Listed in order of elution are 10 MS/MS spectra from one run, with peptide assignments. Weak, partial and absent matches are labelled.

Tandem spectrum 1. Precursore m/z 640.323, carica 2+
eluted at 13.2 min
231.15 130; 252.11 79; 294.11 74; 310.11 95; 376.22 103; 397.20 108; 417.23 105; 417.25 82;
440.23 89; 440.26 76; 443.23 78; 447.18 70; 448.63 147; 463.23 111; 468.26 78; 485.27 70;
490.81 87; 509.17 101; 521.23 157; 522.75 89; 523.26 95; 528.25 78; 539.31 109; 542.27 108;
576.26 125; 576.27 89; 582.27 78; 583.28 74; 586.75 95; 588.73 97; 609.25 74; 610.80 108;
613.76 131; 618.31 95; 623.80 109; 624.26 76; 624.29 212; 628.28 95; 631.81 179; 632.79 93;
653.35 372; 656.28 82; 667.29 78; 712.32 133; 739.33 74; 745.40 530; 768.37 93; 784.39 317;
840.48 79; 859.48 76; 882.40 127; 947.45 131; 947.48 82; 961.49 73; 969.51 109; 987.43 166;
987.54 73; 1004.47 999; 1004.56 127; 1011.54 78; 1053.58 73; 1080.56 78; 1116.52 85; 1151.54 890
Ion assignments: 440.23 = y3, 539.31 = y4, 576.27 = y9^2+, 631.81 = parent-NH3^2+, 653.35 = y5, 784.39 = y6, 947.45 = y7, 987.43 = y8-NH3, 1004.47 = y8, 1151.54 = y9
Putative peptide: KFGYMNVQHR (very high)

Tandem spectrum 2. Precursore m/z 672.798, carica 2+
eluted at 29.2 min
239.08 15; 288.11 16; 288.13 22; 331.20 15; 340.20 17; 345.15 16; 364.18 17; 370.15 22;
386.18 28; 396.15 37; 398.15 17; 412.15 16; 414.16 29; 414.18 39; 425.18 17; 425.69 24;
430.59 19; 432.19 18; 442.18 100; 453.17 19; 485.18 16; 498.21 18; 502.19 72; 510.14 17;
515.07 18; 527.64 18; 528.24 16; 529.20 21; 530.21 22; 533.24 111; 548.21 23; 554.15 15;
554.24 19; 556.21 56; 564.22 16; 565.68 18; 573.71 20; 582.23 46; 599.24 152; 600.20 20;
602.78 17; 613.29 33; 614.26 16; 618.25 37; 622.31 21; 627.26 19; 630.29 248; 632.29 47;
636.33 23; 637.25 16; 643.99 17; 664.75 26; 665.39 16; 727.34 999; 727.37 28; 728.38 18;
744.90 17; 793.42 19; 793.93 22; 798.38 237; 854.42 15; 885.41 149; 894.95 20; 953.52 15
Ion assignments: 288.13 = internal-TW, 364.18 = y6^2+, 442.18 = b4-H2O, 529.20 = b5-H2O, 533.24 = y4, 618.25 = b6, 630.29 = y5, 727.34 = y6, 798.38 = y7, 885.41 = y8
Putative peptide: DGTWSAPPPEC[Carbamidomethyl]K (high)

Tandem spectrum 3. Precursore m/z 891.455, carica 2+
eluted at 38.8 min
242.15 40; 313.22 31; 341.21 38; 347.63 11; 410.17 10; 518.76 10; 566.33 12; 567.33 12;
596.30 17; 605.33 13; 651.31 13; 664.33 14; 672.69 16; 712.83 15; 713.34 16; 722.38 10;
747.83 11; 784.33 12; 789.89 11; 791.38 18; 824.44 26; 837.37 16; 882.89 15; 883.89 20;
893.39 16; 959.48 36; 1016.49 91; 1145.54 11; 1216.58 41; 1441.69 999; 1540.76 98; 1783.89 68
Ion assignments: 242.15 = b3, 313.22 = a4, 341.21 = b4, 566.33 = b6, 712.83 = y15-NH3^2+, 791.38 = y8, 959.48 = y10, 1016.49 = y11, 1145.54 = y12, 1216.58 = y13, 1441.69 = y15, 1540.76 = y16
Putative peptide: AVAVPQAEGPAADNSSGLK (high)

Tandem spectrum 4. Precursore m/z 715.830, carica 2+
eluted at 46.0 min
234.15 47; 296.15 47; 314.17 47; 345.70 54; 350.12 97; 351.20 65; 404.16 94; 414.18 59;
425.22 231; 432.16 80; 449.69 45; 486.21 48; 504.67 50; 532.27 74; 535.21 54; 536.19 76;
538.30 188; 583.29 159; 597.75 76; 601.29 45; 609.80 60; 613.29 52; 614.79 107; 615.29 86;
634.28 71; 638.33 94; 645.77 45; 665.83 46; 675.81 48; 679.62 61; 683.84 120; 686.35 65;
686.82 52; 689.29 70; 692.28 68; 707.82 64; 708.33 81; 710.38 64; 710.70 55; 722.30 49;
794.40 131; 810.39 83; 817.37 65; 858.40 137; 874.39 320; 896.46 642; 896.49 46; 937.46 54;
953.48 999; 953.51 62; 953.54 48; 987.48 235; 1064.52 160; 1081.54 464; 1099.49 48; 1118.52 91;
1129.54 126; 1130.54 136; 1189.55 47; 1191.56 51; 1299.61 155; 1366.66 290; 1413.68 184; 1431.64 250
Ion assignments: 350.12 = b3, 404.16 = internal-AM[Oxidation]QG, 414.18 = b4-CH4SO, 425.22 = y3, 532.27 = y9-H2O^2+, 535.21 = b5, 538.30 = y4, 614.79 = y10^2+, 896.46 = y7, 953.48 = y8, 1064.52 = y9-NH3, 1081.54 = y9, 1299.61 = y11
Putative peptide: MAM[Oxidation]QGPNFISYR (very high)

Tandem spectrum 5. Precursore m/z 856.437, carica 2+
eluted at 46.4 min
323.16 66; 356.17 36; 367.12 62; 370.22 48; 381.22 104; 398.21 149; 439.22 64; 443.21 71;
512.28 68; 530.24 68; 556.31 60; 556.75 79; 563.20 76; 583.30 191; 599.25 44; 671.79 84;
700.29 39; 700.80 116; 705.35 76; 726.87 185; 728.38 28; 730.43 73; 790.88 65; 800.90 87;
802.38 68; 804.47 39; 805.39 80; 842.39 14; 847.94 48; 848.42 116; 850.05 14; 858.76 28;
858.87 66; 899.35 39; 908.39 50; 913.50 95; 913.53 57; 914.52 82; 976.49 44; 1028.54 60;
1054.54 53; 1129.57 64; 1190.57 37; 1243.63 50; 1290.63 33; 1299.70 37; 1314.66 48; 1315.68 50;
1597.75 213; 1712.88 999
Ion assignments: 356.17 = internal-FHA, 370.22 = a3, 398.21 = b3, 556.75 = b10^2+, 583.30 = b5, 790.88 = y14-H2O^2+, 847.94 = parent-NH3^2+, 913.50 = y8, 1028.54 = y9, 1129.57 = y10, 1243.63 = y11, 1314.66 = y12
Putative peptide: IFHANTDPSEVVLNR (high)

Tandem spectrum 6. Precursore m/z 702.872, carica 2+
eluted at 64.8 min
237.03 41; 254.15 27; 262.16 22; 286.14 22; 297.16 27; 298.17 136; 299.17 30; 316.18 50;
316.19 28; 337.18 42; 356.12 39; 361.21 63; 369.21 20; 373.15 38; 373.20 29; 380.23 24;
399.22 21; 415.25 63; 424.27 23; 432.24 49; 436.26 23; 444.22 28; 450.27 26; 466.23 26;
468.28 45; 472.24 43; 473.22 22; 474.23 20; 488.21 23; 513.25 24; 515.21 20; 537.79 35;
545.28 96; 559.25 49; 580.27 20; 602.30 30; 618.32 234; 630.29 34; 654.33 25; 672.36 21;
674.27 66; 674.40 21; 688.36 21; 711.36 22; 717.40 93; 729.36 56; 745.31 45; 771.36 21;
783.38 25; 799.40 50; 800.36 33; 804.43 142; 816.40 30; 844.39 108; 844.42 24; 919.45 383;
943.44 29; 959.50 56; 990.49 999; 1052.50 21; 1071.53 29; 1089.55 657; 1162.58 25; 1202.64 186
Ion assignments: 298.17 = b3-H2O, 316.18 = b3, 361.21 = y3, 373.15 = internal-WAD, 399.22 = internal-IVAD, 415.25 = b4, 432.24 = y4, 468.28 = b5-H2O, 488.21 = internal-DSVW, 545.28 = y10^2+, 618.32 = y5, 688.36 = b7, 717.40 = y6, 804.43 = y7, 919.45 = y8, 990.49 = y9, 1089.55 = y10, 1202.64 = y11
Putative peptide: TTIVADSVWADVK (very high)

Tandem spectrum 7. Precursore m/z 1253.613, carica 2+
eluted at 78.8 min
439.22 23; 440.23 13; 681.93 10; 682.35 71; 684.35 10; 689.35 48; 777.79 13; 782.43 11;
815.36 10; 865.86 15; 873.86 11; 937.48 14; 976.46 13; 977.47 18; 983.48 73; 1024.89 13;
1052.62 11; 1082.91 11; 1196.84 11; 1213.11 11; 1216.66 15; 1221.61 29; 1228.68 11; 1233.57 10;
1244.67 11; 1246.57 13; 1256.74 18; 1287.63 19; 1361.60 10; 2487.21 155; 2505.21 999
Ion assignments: 439.22 = y3, 682.35 = y6, 689.35 = b6, 976.46 = b9, 1221.61 = parent-CH4SO^2+
Putative peptide: LSM[Oxidation]IEVATDSSVFGVNSAGSVYTR (low)

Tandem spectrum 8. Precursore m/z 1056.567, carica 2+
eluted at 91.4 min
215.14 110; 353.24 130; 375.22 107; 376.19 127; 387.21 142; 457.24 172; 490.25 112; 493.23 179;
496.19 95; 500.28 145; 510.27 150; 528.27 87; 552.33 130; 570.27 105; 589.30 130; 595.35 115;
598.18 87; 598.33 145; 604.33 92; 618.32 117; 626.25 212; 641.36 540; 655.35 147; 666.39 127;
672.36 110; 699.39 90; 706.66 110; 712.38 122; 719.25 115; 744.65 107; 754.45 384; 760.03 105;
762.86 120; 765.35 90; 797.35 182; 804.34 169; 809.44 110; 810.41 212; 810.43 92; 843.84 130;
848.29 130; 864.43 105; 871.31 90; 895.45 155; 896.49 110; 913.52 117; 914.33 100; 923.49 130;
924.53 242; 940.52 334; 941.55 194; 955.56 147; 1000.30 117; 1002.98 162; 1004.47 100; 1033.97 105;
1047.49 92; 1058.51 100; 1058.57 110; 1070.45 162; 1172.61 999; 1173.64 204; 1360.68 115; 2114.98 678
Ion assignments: 500.28 = a5, 510.27 = b5-H2O, 528.27 = b5, 641.36 = b6, 754.45 = b7, 923.49 = b8-NH3, 940.52 = b8, 1058.51 = y10-NH3, 1172.61 = y11
Putative peptide: ALQQSLLWPSEAC[Carbamidomethyl]ALLVGR (low)

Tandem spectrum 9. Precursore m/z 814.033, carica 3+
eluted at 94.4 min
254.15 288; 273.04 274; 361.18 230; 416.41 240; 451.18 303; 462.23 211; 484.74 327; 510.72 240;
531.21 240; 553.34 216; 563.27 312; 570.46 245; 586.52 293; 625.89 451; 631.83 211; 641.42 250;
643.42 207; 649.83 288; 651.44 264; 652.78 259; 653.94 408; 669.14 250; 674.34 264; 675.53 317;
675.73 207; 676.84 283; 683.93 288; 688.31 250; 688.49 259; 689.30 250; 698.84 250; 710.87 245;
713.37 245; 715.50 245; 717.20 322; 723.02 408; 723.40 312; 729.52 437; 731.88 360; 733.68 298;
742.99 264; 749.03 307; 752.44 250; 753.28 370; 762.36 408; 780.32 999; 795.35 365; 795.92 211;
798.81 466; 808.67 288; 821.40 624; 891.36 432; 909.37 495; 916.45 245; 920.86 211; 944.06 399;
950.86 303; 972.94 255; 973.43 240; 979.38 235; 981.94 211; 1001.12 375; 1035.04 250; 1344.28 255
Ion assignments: 361.18 = y3, 462.23 = y4, 563.27 = y5, 780.32 = y7, 821.40 = b7, 891.36 = y8-H2O, 909.37 = y8, 972.94 = y17-H2O^2+, 973.43 = y17-NH3^2+, 981.94 = y17^2+
Putative peptide: AC[Carbamidomethyl]VFPFVFLGETYEGC[Carbamidomethyl]TTEGR (high)

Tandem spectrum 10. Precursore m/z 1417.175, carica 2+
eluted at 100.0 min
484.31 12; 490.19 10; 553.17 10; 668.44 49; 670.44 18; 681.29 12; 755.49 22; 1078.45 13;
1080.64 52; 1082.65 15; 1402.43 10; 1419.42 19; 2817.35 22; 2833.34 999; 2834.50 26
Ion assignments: 668.44 = y6, 755.49 = y7, 1080.64 = y10, 2833.34 = parent
Putative peptide: DMDSFISAVEQAEESNPDLSPLALVR (low)

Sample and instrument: The protein sample was treated with trypsin for digestion. The mass spectrometer was timsTOF Pro.